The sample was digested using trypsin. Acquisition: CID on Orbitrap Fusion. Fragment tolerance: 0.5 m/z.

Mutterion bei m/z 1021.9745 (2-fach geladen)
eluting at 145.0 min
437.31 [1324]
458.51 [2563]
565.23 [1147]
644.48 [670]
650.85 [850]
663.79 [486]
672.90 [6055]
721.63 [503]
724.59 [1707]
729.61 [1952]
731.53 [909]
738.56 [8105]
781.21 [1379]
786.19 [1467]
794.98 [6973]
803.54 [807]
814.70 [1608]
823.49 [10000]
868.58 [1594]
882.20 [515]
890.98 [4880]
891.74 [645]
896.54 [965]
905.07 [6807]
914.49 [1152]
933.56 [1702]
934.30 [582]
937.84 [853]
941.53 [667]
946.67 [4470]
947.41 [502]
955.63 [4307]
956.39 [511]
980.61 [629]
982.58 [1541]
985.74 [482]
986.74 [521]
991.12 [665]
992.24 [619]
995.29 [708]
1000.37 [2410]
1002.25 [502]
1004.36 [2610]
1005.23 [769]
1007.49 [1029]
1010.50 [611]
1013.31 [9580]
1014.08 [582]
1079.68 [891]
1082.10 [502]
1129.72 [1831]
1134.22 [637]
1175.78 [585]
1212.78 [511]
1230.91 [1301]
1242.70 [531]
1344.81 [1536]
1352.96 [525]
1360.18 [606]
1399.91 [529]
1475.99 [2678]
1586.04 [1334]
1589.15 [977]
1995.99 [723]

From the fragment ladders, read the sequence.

The uncharged mass of the precursor at m/z 1021.9745 (2+) is 2041.934 Da.

y series, C-terminal residue first, counted from water plus a proton (19.018):
y? 914.49: +895.47 = a stretch of undetermined residues
y? 1175.78: +261.29 = possibly C(+57.02) + T, or F + N, or M(+15.99) + N
y? 1399.91: +224.13 = possibly H + S
y? 1586.04: +186.13 = W
Final y -> MH+: 456.90 = possibly D + L/I, or E + V, or M + P, or N + N, after taking off the terminal +229.16

b series (read from the N-terminus; start 1.007, a proton):
b2 458.51: +457.50 = possibly D + L/I, or E + V, or M + P, or N + N, after taking off the terminal +229.16
b3 644.48: +185.97 = W
b4 731.53: +87.05 = S
b5 868.58: +137.05 = H
b6 982.58: +114.00 = N
b7 1129.72: +147.14 = F
b8 1230.91: +101.19 = T
b9 1344.81: +113.90 = N
b10 1475.99: +131.18 = M
b11 1589.15: +113.16 = L/I
Gap between the last b ion and the whole peptide (MH+, less water): 435.78 = a stretch of undetermined residues

These steps get as far as [457.50]WSHNFTNML[435.78], leaving the gaps open. L = Leu or Ile.

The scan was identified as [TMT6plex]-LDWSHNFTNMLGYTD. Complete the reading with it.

457.50: [TMT6plex]-LD, 457.274 by calculation
435.78: GYTD, 436.159 by calculation
Calculated mass 2041.941 Da; observed 2041.934 Da.

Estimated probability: 99%
Peak assignments: 437.31 -> y(4)-H2O+, 458.51 -> b(2)+, 644.48 -> b(3)+, 672.90 -> b(9)++, 731.53 -> b(4)+, 738.56 -> b(10)++, 786.19 -> b(11)-H2O++, 794.98 -> b(11)++, 814.70 -> b(12)-H2O++, 823.49 -> b(12)++, 868.58 -> b(5)+, 896.54 -> y(8)-H2O+, 905.07 -> b(13)++, 914.49 -> y(8)+, 946.67 -> b(14)-H2O++, 955.63 -> b(14)++, 982.58 -> b(6)+, 1013.31 -> prec-H2O++, 1129.72 -> b(7)+, 1175.78 -> y(10)+, 1212.78 -> b(8)-H2O+, 1230.91 -> b(8)+, 1344.81 -> b(9)+, 1399.91 -> y(12)+, 1475.99 -> b(10)+, 1586.04 -> y(13)+, 1589.15 -> b(11)+